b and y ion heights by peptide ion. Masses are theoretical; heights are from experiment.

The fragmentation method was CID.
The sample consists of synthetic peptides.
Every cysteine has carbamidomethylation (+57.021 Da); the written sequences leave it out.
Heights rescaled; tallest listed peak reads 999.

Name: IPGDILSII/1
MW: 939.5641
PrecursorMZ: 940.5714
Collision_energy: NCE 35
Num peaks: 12
268.17 3 b3
332.22 5 y3
383.19 215 b4
445.30 13 y4
496.28 471 b5
558.39 47 y5
609.36 208 b6
673.41 4 y6
696.39 420 b7
730.43 7 y7
809.48 999 b8
827.49 275 y8

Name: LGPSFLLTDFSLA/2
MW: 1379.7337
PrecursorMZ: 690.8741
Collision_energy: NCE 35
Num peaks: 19
203.14 5 y2
268.17 10 b3
290.17 38 y3
355.20 48 b4
437.24 314 y4
502.27 243 b5
552.27 329 y5
615.35 543 b6
653.31 803 y6
728.43 999 b7
766.40 346 y7
829.48 582 b8
879.48 232 y8
944.51 280 b9
1026.55 53 y9
1091.58 53 b10
1178.61 49 b11
1210.64 14 y11
1267.66 24 y12

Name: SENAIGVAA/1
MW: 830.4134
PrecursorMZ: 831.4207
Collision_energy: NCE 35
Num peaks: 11
317.18 3 y4
331.12 19 b3
402.16 86 b4
430.27 99 y5
501.30 50 y6
515.25 220 b5
572.27 70 b6
615.35 43 y7
671.34 999 b7
742.37 974 b8
744.39 7 y8

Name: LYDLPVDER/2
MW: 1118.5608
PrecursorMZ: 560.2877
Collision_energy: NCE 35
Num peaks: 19
175.12 6 y1
277.15 188 b2
304.16 90 y2
308.16 5 y5^2
364.70 2 y6^2
392.18 425 b3
419.19 27 y3
422.21 2 y7^2
503.75 19 y8^2
505.27 341 b4
518.26 19 y4
602.32 10 b5
615.31 999 y5
701.39 15 b6
728.39 181 y6
816.41 72 b7
843.42 770 y7
945.46 6 b8
1006.48 34 y8